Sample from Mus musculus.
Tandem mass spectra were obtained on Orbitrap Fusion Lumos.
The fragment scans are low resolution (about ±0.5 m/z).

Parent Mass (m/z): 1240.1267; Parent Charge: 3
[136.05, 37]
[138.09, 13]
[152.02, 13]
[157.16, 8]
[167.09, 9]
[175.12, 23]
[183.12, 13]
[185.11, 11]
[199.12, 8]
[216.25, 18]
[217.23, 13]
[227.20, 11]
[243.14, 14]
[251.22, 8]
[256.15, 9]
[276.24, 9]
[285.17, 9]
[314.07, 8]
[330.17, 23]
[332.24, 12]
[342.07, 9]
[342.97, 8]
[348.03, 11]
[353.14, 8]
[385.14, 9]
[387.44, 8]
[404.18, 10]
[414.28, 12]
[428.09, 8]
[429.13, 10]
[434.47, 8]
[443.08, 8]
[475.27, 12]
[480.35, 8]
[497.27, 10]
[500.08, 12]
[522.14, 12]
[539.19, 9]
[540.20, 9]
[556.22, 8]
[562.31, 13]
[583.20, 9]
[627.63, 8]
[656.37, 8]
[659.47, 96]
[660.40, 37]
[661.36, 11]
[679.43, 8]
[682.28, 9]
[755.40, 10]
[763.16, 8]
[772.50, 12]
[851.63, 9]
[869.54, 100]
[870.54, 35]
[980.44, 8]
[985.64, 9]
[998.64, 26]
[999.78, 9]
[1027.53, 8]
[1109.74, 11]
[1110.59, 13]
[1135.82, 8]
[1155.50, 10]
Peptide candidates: not identified
Precursor neutral mass: 3717.358 Da